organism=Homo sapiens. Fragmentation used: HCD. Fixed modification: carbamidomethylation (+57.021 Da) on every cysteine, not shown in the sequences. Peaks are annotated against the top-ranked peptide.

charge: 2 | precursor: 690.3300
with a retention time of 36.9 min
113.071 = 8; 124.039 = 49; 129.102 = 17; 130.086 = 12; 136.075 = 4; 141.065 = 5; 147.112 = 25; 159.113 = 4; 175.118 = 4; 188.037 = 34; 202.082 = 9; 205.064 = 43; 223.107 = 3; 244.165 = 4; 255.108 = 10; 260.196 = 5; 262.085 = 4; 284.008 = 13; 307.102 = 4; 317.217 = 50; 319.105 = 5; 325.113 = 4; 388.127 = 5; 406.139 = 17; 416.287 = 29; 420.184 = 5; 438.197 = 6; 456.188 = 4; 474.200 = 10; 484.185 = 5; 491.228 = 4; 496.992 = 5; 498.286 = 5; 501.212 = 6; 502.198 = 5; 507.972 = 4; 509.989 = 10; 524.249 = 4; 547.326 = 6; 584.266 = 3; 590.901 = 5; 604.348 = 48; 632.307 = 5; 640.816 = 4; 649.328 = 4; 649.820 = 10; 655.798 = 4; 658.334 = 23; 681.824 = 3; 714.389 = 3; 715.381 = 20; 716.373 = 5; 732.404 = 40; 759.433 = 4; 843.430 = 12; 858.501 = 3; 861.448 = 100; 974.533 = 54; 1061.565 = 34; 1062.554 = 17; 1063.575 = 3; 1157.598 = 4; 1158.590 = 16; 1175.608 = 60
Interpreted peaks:
147.112	y1+ +K
260.196	y2+ +L
317.217	y3+ +G
416.287	y4+ +V
547.326	y5+ +M
604.348	y6+ +G
732.404	y7+ +Q
861.448	y8+ +E
974.533	y9+ +L
1061.565	y10+ +S
1175.608	y11+ +N
205.064	b2+ +GM[+15.9949]
319.105	b3+ +N
406.139	b4+ +S
129.102	y1-H2O+
130.086	y1-NH3+
715.381	y7-NH3+
843.430	y8-H2O+
1157.598	y11-H2O+
1158.590	y11-NH3+
141.065	b2-CH4SO+
255.108	b3-CH4SO+
388.127	b4-H2O+
501.212	b5-H2O+
502.198	b5-NH3+
584.266	b6-CH4SO+
658.334	prec-CH4SO++
681.824	prec-NH3++
202.082	internal NS
262.085	internal M[+15.9949]N
Suggested sequence: GM[+15.9949]NSLEQGMVGLK
Confidence in the match: good, 90%
Other possibilities: nothing close
PTMs: oxidation on M2; Elemental formula: C56H98N16O20S2; Theoretical neutral mass: 1378.6585 Da; Precursor error: -9.4 ppm; Intensity explained: 72%; From protein: YTH domain-containing family protein 1 (YTHDF1, Q9BYJ9); Position in protein: 179-191; Organism: Homo sapiens; Order taken from the database: G1-M2